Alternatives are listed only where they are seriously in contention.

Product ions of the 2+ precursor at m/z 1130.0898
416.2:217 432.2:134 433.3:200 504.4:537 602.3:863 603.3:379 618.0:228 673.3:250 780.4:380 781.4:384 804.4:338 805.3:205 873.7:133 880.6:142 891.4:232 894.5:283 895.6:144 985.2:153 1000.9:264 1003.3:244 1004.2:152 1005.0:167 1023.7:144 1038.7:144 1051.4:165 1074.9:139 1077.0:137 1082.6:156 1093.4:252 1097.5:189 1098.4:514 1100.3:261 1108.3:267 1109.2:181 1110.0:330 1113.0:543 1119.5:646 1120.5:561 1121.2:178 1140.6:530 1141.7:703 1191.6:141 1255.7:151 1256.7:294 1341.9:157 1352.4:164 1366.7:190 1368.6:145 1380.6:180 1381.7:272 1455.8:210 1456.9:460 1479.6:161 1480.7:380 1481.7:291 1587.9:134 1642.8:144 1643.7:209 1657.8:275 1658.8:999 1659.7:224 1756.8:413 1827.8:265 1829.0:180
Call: [TMT6plex]-GEADAMSLDGGFVYIAGK[TMT6plex] (prob. 0.99)
Modifications: a TMT 6/10/11-plex tag on the N-terminus and a TMT 6/10/11-plex tag on K18; Molecular formula: C95[13C]8H161N21[15N]2O31S; Error: -0.4 ppm; Backbone bonds with an ion: 12 of 17; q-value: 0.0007; Organism: Homo sapiens; Neutral mass: 2258.165 Da; Stretches of unproven order: G1-E2, A3-D4, G10-F12, G17-K18
Peak identities:
- 602.3: b(4)+
- 1119.5: b(9)+
- 1120.5: b(9)+ iso1
- 504.4: y(3)+
- 1140.6: y(9)+
- 780.4: y(5)+
- 603.3: b(4)+ iso1
- 804.4: b(6)+
- 1657.8: y(14)+
- 673.3: b(5)+
- 891.4: b(7)+
- 416.2: b(2)+
- 1455.8: y(12)+
- 805.3: b(6)+ iso1
- 433.3: y(2)+
- 1380.6: b(12)+
- 1121.2: precursor-H2O++
- 1479.6: b(13)+
- 1255.7: y(10)+
- 1642.8: b(14)+

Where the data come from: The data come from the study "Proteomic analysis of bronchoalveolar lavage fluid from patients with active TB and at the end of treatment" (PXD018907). Derived from Homo sapiens. Recorded for this sample: material: bronchoalveolar lavage fluid supernatant; mixed groups: active TB pretreatment and end of treatment in one TMT set; extract: albumin and IgG depleted, C18 StageTip fractionated peptides; fraction: fraction 6. enzyme=trypsin. The mass spectrometer used was Orbitrap Fusion Lumos, with CID as the fragmentation method. Low-resolution MS/MS; allow 0.5 m/z on fragment masses.